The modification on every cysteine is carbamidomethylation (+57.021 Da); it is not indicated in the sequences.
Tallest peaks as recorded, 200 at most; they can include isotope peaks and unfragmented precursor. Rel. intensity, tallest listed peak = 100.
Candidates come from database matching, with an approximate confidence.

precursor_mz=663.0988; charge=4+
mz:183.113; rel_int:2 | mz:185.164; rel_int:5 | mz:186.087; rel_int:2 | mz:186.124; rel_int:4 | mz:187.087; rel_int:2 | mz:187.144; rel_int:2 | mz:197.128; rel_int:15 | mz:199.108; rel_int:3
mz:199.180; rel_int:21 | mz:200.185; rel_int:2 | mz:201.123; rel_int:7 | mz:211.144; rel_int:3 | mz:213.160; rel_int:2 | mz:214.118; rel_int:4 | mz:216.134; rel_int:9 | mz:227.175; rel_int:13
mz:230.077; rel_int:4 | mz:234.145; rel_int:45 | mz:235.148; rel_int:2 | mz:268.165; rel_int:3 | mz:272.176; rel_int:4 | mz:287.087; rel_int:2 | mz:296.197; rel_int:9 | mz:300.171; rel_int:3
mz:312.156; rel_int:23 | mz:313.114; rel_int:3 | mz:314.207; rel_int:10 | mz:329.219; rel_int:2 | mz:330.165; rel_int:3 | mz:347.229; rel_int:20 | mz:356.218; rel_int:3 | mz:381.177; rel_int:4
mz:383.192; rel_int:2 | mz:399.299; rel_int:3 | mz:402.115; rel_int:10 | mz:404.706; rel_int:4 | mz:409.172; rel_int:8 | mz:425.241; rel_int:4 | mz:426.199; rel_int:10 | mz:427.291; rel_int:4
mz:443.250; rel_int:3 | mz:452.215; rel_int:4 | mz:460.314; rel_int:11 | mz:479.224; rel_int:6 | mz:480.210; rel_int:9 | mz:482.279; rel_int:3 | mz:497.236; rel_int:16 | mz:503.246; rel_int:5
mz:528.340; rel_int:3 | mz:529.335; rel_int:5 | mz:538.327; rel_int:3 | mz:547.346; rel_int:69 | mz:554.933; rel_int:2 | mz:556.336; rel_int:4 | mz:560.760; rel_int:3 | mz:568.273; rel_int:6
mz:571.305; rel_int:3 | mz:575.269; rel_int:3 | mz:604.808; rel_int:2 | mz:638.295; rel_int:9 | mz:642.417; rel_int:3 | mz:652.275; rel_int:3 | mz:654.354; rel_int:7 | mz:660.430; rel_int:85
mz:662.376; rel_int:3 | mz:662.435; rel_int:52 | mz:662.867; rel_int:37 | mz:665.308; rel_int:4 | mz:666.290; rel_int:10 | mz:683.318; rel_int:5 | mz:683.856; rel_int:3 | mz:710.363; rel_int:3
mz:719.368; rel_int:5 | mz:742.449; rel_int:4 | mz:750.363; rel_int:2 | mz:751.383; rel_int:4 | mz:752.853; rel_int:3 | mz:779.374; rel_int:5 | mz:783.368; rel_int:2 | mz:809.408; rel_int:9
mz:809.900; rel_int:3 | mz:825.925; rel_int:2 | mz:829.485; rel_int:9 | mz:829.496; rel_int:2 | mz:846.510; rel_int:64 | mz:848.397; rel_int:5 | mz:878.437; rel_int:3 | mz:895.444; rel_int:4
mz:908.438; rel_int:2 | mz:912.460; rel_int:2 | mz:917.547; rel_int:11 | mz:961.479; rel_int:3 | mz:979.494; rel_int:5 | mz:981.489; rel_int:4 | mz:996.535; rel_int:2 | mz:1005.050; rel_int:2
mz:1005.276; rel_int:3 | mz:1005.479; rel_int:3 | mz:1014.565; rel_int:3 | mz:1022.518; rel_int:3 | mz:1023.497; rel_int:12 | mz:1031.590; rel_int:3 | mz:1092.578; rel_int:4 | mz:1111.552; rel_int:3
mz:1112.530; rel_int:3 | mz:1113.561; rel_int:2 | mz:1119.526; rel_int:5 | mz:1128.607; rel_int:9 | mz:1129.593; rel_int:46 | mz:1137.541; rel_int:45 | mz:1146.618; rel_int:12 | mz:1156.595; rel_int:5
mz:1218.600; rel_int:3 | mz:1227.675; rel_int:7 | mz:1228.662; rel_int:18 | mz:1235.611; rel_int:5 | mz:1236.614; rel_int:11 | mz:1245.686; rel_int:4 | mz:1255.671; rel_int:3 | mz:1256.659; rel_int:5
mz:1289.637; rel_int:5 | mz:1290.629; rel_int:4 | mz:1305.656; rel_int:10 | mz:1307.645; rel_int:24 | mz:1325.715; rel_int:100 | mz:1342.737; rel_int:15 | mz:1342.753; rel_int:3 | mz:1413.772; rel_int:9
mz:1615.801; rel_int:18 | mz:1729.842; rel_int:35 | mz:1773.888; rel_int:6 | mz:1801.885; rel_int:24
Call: LLESLLDSQNVAPVDNAWISLISK and an aluminium ion in place of three protons (+23.958 Da), position not fixed by the fragments (confidence 90%)
Protein match: Urea amidolyase (DUR1,2, P32528)
Precursor neutral mass: 2648.366 Da
Ion assignments: 234.15: y2, 347.23: y3, 460.31: y4, 547.35: y5, 660.43: y6, 846.51: y7, 917.55: y8, 1031.59: y9, 1146.62: y10, 1245.69: y11, 1342.74: y12, 1413.77: y13, 227.18: b2, 356.22: b3, 443.25: b4, 556.34: b5, 895.44: b8, 1023.50: b9, 1137.54: b10, 1236.61: b11, 1307.65: b12, 216.13: y2-H2O, 329.22: y3-H2O, 529.34: y5-H2O, 642.42: y6-H2O, 829.49: y7-NH3, 1014.57: y9-NH3, 1128.61: y10-H2O, 1129.59: y10-NH3, 1227.68: y11-H2O, 1228.66: y11-NH3, 1325.72: y12-NH3, 425.24: b4-H2O, 538.33: b5-H2O, 1005.48: b9-H2O, 1119.53: b10-H2O, 1218.60: b11-H2O, 1289.64: b12-H2O, 199.18: a2, 528.34: a5, 183.11: internal-SL-H2O, 186.09: internal-NA, 186.12: internal-NV-CO, 197.13: internal-PV, 201.12: internal-SL, 214.12: internal-NV, 230.08: internal-DN, 268.17: internal-VAP, 272.18: internal-WI-CO, 296.20: internal-SLL-H2O, 300.17: internal-WI, 312.16: internal-PVD, 314.21: internal-SLL, 330.17: internal-LES, 383.19: internal-APVD, 426.20: internal-PVDN, 427.29: internal-ISLI, 497.24: internal-PVDNA, 683.32: internal-PVDNAW, 200.19: a2 iso1, 235.15: y2 iso1

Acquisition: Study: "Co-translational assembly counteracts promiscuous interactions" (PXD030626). Material from Saccharomyces cerevisiae was analysed. Sample conditions: material: affinity pull-down eluate. Enzyme: trypsin. MS/MS acquired on Orbitrap Fusion Lumos. Processing: isotope clusters collapsed and converted to charge 1; other peaks left as measured.